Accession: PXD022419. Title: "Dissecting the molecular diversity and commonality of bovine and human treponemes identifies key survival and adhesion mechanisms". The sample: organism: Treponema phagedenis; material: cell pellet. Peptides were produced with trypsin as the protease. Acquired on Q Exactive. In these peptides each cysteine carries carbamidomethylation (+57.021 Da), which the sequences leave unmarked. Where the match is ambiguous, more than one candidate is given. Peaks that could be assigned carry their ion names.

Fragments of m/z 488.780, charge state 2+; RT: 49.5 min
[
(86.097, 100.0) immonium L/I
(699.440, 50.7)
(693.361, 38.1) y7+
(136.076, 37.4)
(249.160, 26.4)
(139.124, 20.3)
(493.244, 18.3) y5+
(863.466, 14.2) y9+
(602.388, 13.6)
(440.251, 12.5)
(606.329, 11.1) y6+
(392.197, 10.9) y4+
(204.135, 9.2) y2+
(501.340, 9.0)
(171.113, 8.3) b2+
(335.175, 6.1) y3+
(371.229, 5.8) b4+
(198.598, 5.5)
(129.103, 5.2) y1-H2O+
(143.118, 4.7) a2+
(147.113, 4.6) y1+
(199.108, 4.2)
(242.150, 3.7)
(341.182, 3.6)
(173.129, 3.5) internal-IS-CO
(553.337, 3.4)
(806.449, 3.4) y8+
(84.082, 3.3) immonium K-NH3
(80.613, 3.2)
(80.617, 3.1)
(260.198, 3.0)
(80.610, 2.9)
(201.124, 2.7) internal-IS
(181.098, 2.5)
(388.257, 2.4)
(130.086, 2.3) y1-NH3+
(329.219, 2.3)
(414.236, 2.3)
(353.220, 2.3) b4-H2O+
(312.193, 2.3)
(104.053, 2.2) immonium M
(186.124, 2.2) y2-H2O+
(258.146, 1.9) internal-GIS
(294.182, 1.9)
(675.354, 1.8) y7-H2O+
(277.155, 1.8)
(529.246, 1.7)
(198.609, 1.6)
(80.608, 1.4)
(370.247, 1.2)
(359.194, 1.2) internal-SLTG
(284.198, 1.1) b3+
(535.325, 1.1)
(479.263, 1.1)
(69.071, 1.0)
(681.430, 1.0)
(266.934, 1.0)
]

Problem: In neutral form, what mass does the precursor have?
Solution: By the relation M = (m/z − 1.00728) × 2, M is 975.545 Da.

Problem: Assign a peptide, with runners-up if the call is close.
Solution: LGISLTGMGK
Assignment confidence: 99%